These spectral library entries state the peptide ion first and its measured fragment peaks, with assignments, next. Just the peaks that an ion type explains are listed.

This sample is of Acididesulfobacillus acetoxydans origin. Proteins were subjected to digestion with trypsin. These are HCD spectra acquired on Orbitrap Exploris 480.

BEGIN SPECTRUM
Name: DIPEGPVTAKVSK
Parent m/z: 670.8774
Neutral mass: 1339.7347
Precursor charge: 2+
Ion m/z | INTENSITY | Ion
--- | --- | ---
129.103 | 122 | y1-H2O+
147.113 | 54 | y1+
199.109 | 86 | int. PE-CO
201.125 | 233 | a2+
227.104 | 160 | int. PE
229.119 | 35 | b2+
234.145 | 55 | y2+
284.126 | 69 | int. PEG
443.776 | 56 | y9++
508.296 | 43 | y10++
547.815 | 67 | y11-H2O++
556.822 | 999 | y11++
633.400 | 45 | y6+
829.518 | 95 | y8+
886.541 | 250 | y9+
1015.582 | 95 | y10+
1112.638 | 201 | y11+
END SPECTRUM
Estimated confidence: secure, 99%

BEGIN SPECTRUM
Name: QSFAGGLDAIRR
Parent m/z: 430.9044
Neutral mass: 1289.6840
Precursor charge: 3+
Ion m/z | INTENSITY | Ion
--- | --- | ---
101.072 | 88 | a1+
112.088 | 35 | imm R-NH3
120.081 | 676 | imm F
129.067 | 28 | int. AG
158.094 | 38 | y1-NH3+
175.120 | 148 | y1+
188.104 | 51 | a2+
191.118 | 55 | int. FA-CO
198.088 | 111 | b2-H2O+
199.073 | 37 | b2-NH3+
216.099 | 44 | b2+
219.115 | 34 | int. FA
258.176 | 326 | y4++
315.690 | 32 | y5++
345.159 | 31 | b3-H2O+
346.139 | 51 | b3-NH3+
400.742 | 143 | y7++
424.901 | 635 | precursor-H2O+++
427.280 | 31 | y3-NH3+
429.253 | 999 | y8++
464.772 | 936 | y9++
498.319 | 37 | y4-NH3+
515.346 | 40 | y4+
530.236 | 46 | b6-H2O+
538.307 | 480 | y10++
581.823 | 250 | y11++
613.344 | 98 | y5-NH3+
758.352 | 28 | b8-H2O+
840.471 | 38 | y8-NH3+
END SPECTRUM
Estimated confidence: secure, 99%

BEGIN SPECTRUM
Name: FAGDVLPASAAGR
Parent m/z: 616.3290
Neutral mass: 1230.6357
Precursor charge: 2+
Ion m/z | INTENSITY | Ion
--- | --- | ---
120.081 | 182 | imm F
175.120 | 12 | y1+
191.119 | 143 | a2+
213.162 | 14 | int. VL
219.114 | 123 | b2+
244.095 | 31 | int. AGD
272.125 | 43 | int. GDV
276.136 | 33 | b3+
315.170 | 58 | y7++
343.163 | 46 | int. AGDV
373.154 | 16 | b4-H2O+
374.217 | 12 | y4+
385.210 | 19 | int. GDVL
391.163 | 148 | b4+
444.226 | 13 | y5-NH3+
461.250 | 21 | y5+
462.237 | 92 | a5+
472.224 | 13 | b5-H2O+
490.232 | 81 | b5+
532.285 | 41 | y6+
575.322 | 43 | a6+
603.316 | 28 | b6+
612.312 | 27 | y7-NH3+
629.339 | 999 | y7+
742.424 | 333 | y8+
841.493 | 119 | y9+
956.519 | 43 | y10+
1013.543 | 229 | y11+
1084.583 | 48 | y12+
END SPECTRUM
Estimated confidence: secure, 99%

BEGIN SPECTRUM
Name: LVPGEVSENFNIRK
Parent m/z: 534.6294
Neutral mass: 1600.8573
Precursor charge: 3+
Ion m/z | INTENSITY | Ion
--- | --- | ---
120.081 | 324 | imm F
129.103 | 445 | y1-H2O+
147.114 | 345 | y1+
185.166 | 999 | a2+
213.161 | 345 | b2+
284.126 | 638 | int. PGE
383.195 | 366 | int. VPGE
463.911 | 930 | y12+++
464.245 | 989 | y12+++ M+1
530.343 | 348 | y4+
646.838 | 609 | y11++
677.414 | 229 | y5+
695.365 | 920 | y12++
1007.536 | 664 | y8+
END SPECTRUM
Estimated confidence: secure, 99%